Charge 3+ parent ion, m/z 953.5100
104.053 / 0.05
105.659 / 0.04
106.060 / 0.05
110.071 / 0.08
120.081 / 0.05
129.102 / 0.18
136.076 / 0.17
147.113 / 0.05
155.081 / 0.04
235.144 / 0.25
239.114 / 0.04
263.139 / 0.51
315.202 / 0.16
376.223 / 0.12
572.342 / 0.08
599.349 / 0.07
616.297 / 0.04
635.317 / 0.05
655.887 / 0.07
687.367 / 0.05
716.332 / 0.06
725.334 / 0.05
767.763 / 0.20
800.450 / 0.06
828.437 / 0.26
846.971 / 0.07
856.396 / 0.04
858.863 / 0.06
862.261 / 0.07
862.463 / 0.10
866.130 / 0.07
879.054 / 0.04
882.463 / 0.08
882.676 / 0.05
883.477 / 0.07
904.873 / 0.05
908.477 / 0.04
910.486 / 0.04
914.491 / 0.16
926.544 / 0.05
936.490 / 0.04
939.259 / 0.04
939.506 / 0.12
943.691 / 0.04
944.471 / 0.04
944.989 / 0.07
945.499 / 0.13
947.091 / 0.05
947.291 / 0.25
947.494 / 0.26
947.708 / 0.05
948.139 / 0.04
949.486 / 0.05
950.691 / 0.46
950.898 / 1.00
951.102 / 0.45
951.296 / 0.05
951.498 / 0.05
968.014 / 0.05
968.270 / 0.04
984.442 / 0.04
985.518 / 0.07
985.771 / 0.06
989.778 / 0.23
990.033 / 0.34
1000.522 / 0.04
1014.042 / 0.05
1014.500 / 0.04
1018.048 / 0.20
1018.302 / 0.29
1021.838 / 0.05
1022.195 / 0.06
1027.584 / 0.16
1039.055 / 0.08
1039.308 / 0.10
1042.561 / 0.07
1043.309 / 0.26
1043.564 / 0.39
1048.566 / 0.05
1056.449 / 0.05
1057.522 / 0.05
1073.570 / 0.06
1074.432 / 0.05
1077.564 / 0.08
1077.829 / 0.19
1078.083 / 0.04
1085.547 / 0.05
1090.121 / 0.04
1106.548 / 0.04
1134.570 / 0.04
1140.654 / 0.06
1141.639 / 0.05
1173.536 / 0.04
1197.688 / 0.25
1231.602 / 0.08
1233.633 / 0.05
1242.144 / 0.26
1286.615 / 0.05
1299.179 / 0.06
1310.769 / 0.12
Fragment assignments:
147.113,y1
315.202,y3
572.342,y5
687.367,y6
800.450,y7
914.491,y8
1027.584,y9
1140.654,y10
1197.688,y11
599.349,y11++
1310.769,y12
655.887,y12++
1242.144,y24++
828.437,y24+++
866.130,y25+++
263.139,b2
376.223,b3
1231.602,b12
616.297,b12++
725.334,b14++
129.102,y1-H2O
862.463,y16-H2O++
1233.633,y24-NH3++
716.332,b14-H2O++
1077.564,b21-H2O++
235.144,a2
947.494,precursor-H2O+++
104.053,M immonium
136.076,Y immonium
Shortlist:
1. VYLPSGKDAEGNMSVLGILNLDKEPAK 0.90
Mods: none; Matched intensity: 34%; Source protein: Band 7 protein (Amuc_1175, B2URB5); Position in protein: 324-350; Neutral mass: 2857.508 Da; Residues the ladder does not order: V1-Y2, P4-N12, M13-S14, K23-E24, P25-A26

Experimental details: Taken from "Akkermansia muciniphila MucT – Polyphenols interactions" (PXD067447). Species: Akkermansia muciniphila ATCC BAA-835. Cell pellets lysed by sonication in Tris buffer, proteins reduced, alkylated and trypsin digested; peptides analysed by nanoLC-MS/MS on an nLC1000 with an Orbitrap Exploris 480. Sample conditions: strain: MucT (ATCC BAA-835); material: cells; medium: basal medium; treatment: vehicle control; time: 21 h. Proteins were digested with trypsin. Run on Orbitrap Exploris 480, fragmented with HCD.